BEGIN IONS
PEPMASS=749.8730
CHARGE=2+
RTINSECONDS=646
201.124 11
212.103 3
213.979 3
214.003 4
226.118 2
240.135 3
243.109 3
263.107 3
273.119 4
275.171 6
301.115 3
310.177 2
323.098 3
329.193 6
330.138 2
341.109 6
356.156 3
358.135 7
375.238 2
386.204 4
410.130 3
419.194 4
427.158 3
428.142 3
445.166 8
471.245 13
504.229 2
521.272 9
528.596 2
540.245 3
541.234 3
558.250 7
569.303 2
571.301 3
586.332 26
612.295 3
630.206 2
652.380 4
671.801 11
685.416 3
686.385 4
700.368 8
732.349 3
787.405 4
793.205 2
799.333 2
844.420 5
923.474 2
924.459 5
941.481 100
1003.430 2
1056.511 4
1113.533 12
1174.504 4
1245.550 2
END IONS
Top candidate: LSGQGDPGSNPNK[Lactyl]R - fairly confident
Molecular formula: C60H99N21O24
Calculated mass: 1497.7172 Da
Error: +9.5 ppm
Cleavages seen: 9 of 13
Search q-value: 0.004
Measured neutral mass: 1497.731 Da
Annotation:
y_8: 941.481
y_4: 586.332
y_8++: 471.245
y_10: 1113.533
b_2: 201.124
y_5: 700.368
internal-GQGD: 358.135
b_6: 558.250
y_7: 844.420
y_8-NH3: 924.459
y_9: 1056.511
b_4: 386.204
internal-SGQ: 273.119
y_6: 787.405
internal-QGD: 301.115
internal-PGSN: 356.156
internal-GQG: 243.109
b_6-H2O: 540.245
y_11-H2O++: 612.295
b_6-NH3: 541.234
b_3-H2O: 240.135
internal-NP: 212.103
y_8-H2O: 923.474
y_2: 375.238
y_4-NH3: 569.303

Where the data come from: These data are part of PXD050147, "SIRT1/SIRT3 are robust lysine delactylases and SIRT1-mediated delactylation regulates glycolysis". Sample from Homo sapiens. The sample: strain: HepG2; material: cells; health: hepatoblastoma; genotype: SIRT1 knockout; extract: lysine lactylation peptide enrichment (pan anti-Kla). Peptides were generated by digestion with trypsin. Data were collected with HCD fragmentation on Q Exactive HF.